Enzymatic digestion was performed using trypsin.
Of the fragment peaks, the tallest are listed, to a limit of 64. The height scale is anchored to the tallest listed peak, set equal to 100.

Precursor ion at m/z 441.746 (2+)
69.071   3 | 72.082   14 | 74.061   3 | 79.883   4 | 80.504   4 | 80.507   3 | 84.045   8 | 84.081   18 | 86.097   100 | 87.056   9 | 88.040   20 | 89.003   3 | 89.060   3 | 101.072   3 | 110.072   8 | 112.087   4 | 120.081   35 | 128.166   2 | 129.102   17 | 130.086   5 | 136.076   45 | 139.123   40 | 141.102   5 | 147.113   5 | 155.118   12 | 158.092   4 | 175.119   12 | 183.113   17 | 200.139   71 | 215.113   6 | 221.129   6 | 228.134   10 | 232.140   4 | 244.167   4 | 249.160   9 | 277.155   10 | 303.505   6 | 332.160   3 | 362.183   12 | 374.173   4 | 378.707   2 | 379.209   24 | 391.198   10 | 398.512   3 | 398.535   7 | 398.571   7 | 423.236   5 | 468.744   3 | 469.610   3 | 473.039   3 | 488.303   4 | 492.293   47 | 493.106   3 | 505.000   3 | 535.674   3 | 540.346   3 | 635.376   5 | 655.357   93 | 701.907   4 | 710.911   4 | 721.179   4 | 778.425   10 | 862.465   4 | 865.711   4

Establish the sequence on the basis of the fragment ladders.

Taking the precursor at m/z 441.746 with its charge of 2+, we get a neutral mass of 881.477 Da.

y-ion series, C-terminus onward, starting at 19.018 (water plus a proton):
y1 175.119: +156.101 = R
y2 232.140: +57.021 = G
y3 379.209: +147.069 = F
y4 492.293: +113.084 = L/I
y5 655.357: +163.064 = Y
Subtract the last y ion from the whole peptide (MH+): 227.13 = a gap that could be A + R, or L/I + N, or Q + V

b series (read from the N-terminus; start 1.007, a proton):
b2 228.134: +227.127 = a gap that could be A + R, or L/I + N, or Q + V
b3 391.198: +163.064 = Y

Combined: <227.127>YLFGR. These steps give only the mass of each gap. L = Leu or Ile.

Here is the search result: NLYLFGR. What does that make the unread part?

The gap of 227.127 is NL, calculated 227.127.
Peptide mass: 881.476 Da (calculated).

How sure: 99%
Explained peaks: {"imm(L/I)": 86.10, "a1": 87.06, "imm(R-NH3)": 112.09, "imm(F)": 120.08, "imm(Y)": 136.08, "y1-NH3": 158.09, "y1": 175.12, "a2": 200.14, "y2-NH3": 215.11, "b2": 228.13, "y2": 232.14, "internal LY-CO": 249.16, "internal LY": 277.16, "y3-NH3": 362.18, "b3-NH3": 374.17, "y3": 379.21, "b3": 391.20, "y4": 492.29, "y5": 655.36}